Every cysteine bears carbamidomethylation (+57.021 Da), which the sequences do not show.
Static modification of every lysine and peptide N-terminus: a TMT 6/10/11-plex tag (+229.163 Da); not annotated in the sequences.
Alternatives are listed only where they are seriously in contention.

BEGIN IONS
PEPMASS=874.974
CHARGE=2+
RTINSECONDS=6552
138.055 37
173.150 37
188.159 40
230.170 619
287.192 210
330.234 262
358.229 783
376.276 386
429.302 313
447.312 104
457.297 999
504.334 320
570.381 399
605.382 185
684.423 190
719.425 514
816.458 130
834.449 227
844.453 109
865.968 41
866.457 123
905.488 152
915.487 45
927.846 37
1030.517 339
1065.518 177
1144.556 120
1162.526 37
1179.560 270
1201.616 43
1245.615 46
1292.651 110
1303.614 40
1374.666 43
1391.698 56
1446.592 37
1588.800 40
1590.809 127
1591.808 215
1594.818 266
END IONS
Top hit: GAVINCADNTGAK
Estimated probability: 0.99
Theoretical neutral mass: 1747.9293 Da
Bond coverage: 12 of 12
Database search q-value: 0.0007
Protein match: Large ribosomal subunit protein uL14 (RPL23, P62829)
Position in protein: 23-35
Organism: Homo sapiens
Neutral mass: 1747.933 Da
Fragment assignments: {"intact tag": 230.170, "b1": 287.192, "a2": 330.234, "b2": 358.229, "y1": 376.276, "a3": 429.302, "y2": 447.312, "b3": 457.297, "y3": 504.334, "b4": 570.381, "y4": 605.382, "b5": 684.423, "y5": 719.425, "a6": 816.458, "y6": 834.449, "b6": 844.453, "prec-18^2+": 865.968, "prec-17^2+": 866.457, "y7": 905.488, "b7": 915.487, "b8": 1030.517, "y8": 1065.518, "b9": 1144.556, "y9-17": 1162.526, "y9": 1179.560, "b10": 1245.615, "y10": 1292.651}

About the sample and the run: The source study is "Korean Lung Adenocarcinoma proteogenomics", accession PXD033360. Organism(s): Homo sapiens. Digestion was done with trypsin. Spectra were recorded on Q Exactive using HCD fragmentation.